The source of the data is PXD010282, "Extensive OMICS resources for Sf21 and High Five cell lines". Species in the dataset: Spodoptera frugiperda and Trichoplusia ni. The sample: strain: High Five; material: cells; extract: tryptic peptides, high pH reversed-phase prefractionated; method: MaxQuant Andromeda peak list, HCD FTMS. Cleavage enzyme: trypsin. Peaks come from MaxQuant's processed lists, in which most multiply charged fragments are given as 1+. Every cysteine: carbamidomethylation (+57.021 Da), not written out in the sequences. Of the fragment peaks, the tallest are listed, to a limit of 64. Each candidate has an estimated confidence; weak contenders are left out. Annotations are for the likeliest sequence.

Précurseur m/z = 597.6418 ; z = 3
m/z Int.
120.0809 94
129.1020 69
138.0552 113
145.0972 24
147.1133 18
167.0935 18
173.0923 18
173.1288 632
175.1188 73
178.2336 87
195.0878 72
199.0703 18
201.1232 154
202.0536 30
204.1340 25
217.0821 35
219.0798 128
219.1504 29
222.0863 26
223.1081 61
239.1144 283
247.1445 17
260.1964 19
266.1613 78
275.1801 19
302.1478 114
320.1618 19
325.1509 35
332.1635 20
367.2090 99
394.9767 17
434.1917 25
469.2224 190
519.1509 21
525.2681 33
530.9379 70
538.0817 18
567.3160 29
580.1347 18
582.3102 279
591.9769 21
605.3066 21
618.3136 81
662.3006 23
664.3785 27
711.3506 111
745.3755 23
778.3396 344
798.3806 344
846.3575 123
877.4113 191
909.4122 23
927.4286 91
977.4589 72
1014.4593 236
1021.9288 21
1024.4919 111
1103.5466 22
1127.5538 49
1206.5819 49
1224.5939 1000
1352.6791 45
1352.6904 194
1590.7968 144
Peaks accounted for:
175.1188 y1 +R
469.2224 y3 +YM
582.3102 y4 +L
711.3506 y5 +E
798.3806 y6 +S
927.4286 y7 +E
1014.4593 y8 +S
1127.5538 y9 +L
1224.5939 y10 +P
1352.6904 y11 +K
745.3755 y12++ +H
1590.7968 y13 +T
530.9379 y13+++
201.1232 b2 +TV
664.3785 b6
605.3066 b11++
909.4122 y7-H2O
1206.5819 y10-H2O
173.1288 a2
199.0703 int. SE-H2O
217.0821 int. SE
239.1144 int. TH
266.1613 int. HK
367.2090 int. THK
Leading candidate: TVTHKPLSESELYMR - 99%
Mods: none | Monoisotopic mass: 1789.9033 Da | Error: +0.2 ppm | Explained intensity: 65% | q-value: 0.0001 | Protein: Uncharacterized protein C7orf26 homolog (LOC113497862, A0A7E5VYK3) | Order taken from the database: T1-V2, Y13-M14